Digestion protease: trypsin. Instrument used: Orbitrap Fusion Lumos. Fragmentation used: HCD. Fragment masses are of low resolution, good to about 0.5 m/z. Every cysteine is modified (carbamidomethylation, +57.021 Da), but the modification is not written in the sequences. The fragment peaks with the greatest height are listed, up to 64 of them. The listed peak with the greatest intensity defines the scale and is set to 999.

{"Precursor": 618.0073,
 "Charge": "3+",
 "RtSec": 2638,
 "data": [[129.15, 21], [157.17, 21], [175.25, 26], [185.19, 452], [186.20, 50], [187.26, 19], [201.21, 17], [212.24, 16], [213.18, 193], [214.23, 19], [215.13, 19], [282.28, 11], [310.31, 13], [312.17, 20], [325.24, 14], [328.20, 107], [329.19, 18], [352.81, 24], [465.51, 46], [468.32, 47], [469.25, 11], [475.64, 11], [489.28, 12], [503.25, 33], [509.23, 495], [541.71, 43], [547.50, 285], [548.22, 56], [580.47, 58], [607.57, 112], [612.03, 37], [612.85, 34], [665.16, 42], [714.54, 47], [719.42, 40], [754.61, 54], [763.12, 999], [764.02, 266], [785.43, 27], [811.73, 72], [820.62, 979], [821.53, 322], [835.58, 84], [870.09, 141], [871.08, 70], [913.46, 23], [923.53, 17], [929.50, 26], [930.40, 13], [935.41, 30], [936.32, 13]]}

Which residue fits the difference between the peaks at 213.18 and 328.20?
Here the gap is 115.02, a match for aspartate (D) with its residue mass of 115.03.

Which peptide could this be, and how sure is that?
1. LVDPVDRKPTEIQWR - 0.99

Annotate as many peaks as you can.
175.25 (y_1+ +R), 929.50 (y_7+), 465.51 (y_7++), 607.57 (y_9++ +RK), 665.16 (y_10++ +D), 763.12 (y_12++ +PV), 509.23 (y_12+++), 820.62 (y_13++ +D), 547.50 (y_13+++), 870.09 (y_14++ +V), 580.47 (y_14+++), 213.18 (b_2+ +LV), 328.20 (b_3+ +D), 923.53 (b_8+), 157.17 (y_1-H2O+), 185.19 (a_2+), 930.40 (y_7+ iso1)